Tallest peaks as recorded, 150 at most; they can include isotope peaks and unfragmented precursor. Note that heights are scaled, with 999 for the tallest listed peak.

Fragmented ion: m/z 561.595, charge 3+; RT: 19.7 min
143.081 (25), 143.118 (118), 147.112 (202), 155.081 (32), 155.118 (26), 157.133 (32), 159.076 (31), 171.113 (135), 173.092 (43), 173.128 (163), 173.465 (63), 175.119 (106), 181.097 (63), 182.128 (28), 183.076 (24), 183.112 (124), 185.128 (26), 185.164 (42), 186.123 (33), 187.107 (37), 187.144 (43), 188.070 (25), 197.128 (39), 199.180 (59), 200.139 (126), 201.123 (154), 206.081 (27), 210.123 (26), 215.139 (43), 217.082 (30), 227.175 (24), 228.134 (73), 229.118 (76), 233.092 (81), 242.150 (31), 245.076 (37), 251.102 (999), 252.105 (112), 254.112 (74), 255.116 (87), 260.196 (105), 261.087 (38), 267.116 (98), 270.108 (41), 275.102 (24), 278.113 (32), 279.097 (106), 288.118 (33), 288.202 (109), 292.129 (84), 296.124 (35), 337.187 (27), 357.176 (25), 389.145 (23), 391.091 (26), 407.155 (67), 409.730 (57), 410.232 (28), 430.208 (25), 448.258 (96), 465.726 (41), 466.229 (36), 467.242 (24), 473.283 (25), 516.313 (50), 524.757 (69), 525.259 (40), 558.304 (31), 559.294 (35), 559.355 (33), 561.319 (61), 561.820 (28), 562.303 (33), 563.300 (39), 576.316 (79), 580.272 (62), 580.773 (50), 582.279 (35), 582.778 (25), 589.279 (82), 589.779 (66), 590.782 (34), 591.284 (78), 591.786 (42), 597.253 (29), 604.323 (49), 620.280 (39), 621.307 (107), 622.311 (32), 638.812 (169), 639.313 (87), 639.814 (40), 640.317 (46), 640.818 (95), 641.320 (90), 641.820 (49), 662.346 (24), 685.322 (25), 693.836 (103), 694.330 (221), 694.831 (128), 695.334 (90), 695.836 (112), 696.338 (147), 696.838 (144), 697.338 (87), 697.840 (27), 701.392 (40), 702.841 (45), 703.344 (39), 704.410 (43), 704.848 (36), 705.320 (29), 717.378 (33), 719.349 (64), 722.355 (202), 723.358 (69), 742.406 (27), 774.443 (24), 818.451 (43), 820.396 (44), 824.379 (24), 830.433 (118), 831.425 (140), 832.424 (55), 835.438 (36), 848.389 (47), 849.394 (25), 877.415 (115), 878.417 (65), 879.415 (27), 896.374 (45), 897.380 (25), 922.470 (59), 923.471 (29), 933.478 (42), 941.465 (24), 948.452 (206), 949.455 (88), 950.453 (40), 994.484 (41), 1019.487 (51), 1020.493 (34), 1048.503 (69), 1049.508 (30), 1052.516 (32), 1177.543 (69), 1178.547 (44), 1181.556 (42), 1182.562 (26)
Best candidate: DYQVEDDNKQGMIK
ID confidence: very strong, 99%
Mods: none
Molecular formula: C70H111N19O27S
Theoretical neutral mass: 1681.7618 Da
Matched intensity: 38%
Cleavages seen: 11 of 13
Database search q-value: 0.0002
Measured neutral mass: 1681.763 Da
Stretches of unproven order: D1-Y2, G11-M12
Assignments: y1 (147.112); a2 (251.102); a2 13C (252.105); y2 (260.196); b2-18 (261.087); b2 (279.097); internal QVE (357.176); b3-18 (389.145); b3 (407.155); y7(2+) (409.730); y7(2+) 13C (410.232); internal QGMI (430.208); y4 (448.258); y8(2+) (467.242); y9(2+) (524.757); y9(2+) 13C (525.259); y5-17 (559.294); y5 (576.316); y10-18(2+) (580.272); y10-18(2+) 13C (580.773); y10(2+) (589.279); y10(2+) 13C (589.779); y11(2+) (638.812); y11(2+) 13C (639.313); y11(2+) 13C2 (639.814); y11(2+) 13C3 (640.317); y12-18(2+) (693.836); y12-17(2+) (694.330); y12-17(2+) 13C (694.831); y12-17(2+) 13C2 (695.334); y12-17(2+) 13C3 (695.836); y12(2+) (702.841); y12(2+) 13C (703.344); y6 (704.410); y7 (818.451); y8 (933.478); y9 (1048.503); y9 13C (1049.508); y10 (1177.543); y10 13C (1178.547)

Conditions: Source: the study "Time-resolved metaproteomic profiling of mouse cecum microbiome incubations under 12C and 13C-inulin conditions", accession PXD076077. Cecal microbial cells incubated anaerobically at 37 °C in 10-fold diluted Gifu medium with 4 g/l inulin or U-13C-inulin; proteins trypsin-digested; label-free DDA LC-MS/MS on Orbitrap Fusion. The peptides come from proteins digested with trypsin. For these measurements the instrument was Orbitrap Fusion and fragmentation was done by HCD.